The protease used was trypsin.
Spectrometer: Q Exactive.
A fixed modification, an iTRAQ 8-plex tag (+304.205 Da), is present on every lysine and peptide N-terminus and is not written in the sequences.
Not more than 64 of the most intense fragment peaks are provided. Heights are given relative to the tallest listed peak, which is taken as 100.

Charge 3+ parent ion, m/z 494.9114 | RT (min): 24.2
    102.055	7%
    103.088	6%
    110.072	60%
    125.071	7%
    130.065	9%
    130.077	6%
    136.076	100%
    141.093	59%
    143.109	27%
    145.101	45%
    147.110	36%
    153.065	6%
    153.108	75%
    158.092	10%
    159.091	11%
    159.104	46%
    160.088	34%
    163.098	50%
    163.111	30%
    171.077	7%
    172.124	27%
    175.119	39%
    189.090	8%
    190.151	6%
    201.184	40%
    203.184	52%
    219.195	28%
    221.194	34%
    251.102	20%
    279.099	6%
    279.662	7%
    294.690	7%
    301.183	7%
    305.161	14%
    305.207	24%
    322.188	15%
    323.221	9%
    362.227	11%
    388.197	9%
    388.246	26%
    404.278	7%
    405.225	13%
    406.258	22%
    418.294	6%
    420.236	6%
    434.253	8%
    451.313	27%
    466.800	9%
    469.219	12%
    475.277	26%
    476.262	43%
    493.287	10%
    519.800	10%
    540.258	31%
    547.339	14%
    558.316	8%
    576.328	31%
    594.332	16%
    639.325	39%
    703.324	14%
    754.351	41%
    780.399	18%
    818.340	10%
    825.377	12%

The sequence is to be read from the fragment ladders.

Since the precursor at m/z 494.9114 has charge 3+, its neutral mass is 1481.712 Da.

Here is the y series, read from the C-terminus and starting from water plus a proton (19.018):
y1 175.119: +156.101 = R
y2 322.188: +147.069 = F
y3 469.219: +147.031 = M(+15.99)
y4 540.258: +71.039 = A
y5 703.324: +163.066 = Y
y6 818.340: +115.016 = D
Gap between the last y ion and the whole peptide (MH+): 664.38 = a stretch that the mass alone does not identify

In the b series, reading runs from the N-terminus and begins at a proton (1.007):
b1 406.258: +405.251 = T with the terminal +304.21
b2 493.287: +87.029 = S
b3 594.332: +101.045 = T
b? 780.399: +186.067 = maybe W, or A + D, or E + G; order not shown

Across the two ladders, b 594.332 to the complement of y 818.340: 71.05 = A

So the match is TSTADYAM(ox)FR, and its mass works out to 1481.713 Da.

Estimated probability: 99%
Assigned peaks: 136.076 -> immonium Y | 158.092 -> y1-NH3 | 175.119 -> y1 | 305.161 -> y2-NH3 | 322.188 -> y2 | 406.258 -> b1 | 469.219 -> y3 | 475.277 -> b2-H2O | 476.262 -> y4-CH4SO | 493.287 -> b2 | 540.258 -> y4 | 576.328 -> b3-H2O | 594.332 -> b3 | 639.325 -> y5-CH4SO | 703.324 -> y5 | 754.351 -> y6-CH4SO | 780.399 -> b5 | 818.340 -> y6